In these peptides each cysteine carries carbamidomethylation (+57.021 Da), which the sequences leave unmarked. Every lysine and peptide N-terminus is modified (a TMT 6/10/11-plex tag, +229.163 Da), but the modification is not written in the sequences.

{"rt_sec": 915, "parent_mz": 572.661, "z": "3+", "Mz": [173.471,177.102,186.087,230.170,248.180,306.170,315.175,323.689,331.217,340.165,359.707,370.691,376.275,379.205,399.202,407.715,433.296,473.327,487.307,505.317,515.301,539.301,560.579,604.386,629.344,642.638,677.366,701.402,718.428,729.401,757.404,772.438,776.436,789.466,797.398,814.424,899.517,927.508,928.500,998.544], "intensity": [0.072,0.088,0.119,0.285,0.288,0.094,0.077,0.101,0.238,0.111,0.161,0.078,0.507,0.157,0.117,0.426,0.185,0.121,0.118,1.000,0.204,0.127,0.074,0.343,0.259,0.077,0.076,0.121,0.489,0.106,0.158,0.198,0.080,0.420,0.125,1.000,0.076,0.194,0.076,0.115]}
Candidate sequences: {"TPSNQGLANVEK": "99%"}
Molecular formula: C68[13C]8H128N18[15N]2O24
Theoretical neutral mass: 1714.9619 Da
Backbone bonds with an ion: 10 of 11
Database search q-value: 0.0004
Protein match: Amino-acid acetyltransferase, mitochondrial (CTHT_0032970, G0S5H4)
Protein's organism: Chaetomium thermophilum
Measured neutral mass: 1714.961 Da
Marked peaks: 376.275 is y1+ +K | 505.317 is y2+ +E | 604.386 is y3+ +V | 718.428 is y4+ +N | 789.466 is y5+ +A | 331.217 is b1+ +T | 515.301 is b3+ +PS | 629.344 is b4+ +N | 757.404 is b5+ +Q | 814.424 is b6+ +G | 927.508 is b7+ +L | 998.544 is b8+ +A | 701.402 is y4-NH3+ | 772.438 is y5-NH3+ | 797.398 is b6-NH3+ | 487.307 is a3+ | 899.517 is a7+ | 186.087 is internal QG | 230.170 is whole tag

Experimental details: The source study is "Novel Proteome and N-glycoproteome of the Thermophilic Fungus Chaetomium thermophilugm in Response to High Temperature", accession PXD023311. Sampled organism(s): Thermochaetoides thermophila. Experimental condition: strain: CGMCC 3.17990; material: mycelium; medium: CCM medium; time: 3 days growth; temperature: 30, 50 and 55 °C mixed in one TMT set; fraction: 2. Protease for the digest: trypsin. For these measurements the instrument was Q Exactive Plus and fragmentation was done by HCD.